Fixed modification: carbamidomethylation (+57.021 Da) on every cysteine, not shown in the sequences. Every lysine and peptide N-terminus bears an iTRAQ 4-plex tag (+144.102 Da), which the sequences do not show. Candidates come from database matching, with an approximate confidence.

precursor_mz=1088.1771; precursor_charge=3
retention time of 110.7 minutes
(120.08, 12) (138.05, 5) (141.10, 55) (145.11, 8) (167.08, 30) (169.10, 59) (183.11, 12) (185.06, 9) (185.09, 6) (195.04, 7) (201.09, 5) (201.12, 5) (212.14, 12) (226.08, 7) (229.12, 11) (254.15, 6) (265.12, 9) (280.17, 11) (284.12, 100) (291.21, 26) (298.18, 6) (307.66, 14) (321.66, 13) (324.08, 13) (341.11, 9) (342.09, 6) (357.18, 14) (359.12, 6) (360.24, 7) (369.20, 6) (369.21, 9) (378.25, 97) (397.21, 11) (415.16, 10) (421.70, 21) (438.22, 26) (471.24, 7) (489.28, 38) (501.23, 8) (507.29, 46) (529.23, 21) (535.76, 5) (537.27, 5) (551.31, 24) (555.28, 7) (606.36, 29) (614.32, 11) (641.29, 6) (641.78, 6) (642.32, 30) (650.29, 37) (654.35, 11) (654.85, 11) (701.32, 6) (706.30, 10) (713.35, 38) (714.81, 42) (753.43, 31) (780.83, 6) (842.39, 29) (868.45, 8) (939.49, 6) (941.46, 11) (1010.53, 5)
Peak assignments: 284.12 -> int(PAD), 378.25 -> y(2), 169.10 -> int(PA), 141.10 -> int(PA-CO), 507.29 -> y(3), 714.81 -> b(11)++, 489.28 -> y(3)-H2O, 713.35 -> b(5), 650.29 -> b(10)++, 753.43 -> y(5), 642.32 -> b(4), 167.08 -> int(PS-H2O), 842.39 -> b(6), 606.36 -> y(4), 291.21 -> y(1), 421.70 -> b(6)++, 529.23 -> b(3), 357.18 -> b(5)++, 321.66 -> b(4)++, 120.08 -> immonium F, 183.11 -> int(SL-H2O), 941.46 -> b(7), 654.85 -> y(11)++ isotope, 397.21 -> int(PADL), 280.17 -> int(LPS-H2O), 229.12 -> int(EV), 654.35 -> y(11)++, 614.32 -> a(4), 415.16 -> int(MPAD), 706.30 -> b(11)-NH3++, 369.21 -> int(PSLA), 341.11 -> int(END-H2O), 265.12 -> b(3)++, 868.45 -> y(6), 501.23 -> a(3), 145.11 -> cleaved tag, 555.28 -> int(PSLAAD), 360.24 -> y(2)-H2O, 471.24 -> b(7)++, 641.78 -> b(10)-NH3++, 254.15 -> y(3)++, 939.49 -> y(7), 185.09 -> int(PS), 641.29 -> b(10)-H2O++, 359.12 -> int(END), 369.20 -> b(2), 298.18 -> int(LPS), 201.12 -> int(SL), 1010.53 -> y(8), 201.09 -> int(AE), 535.76 -> b(8)++
Proposed peptide: SHCIAEVENDEMPADLPSLAADFVESK
Reliability: very strong
Alternatives: -
Mods: only the fixed ones | Molecular formula: C134[13C]6H220N34[15N]2O49S2 | Calculated mass: 3261.5413 Da | Bond coverage: 18 of 26 | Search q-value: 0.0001 | From protein: Albumin (ALB, P02768) | Residues: 311-337 | Protein's organism: Homo sapiens | Neutral mass: 3261.509 Da | Order not fixed by the main ion series: S1-H2, N9-D10, M12-L16, P17-L19

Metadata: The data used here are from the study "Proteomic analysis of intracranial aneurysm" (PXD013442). Species: Homo sapiens. Proteins were cut into peptides with trypsin. Note that the data were acquired on LTQ Orbitrap with HCD fragmentation.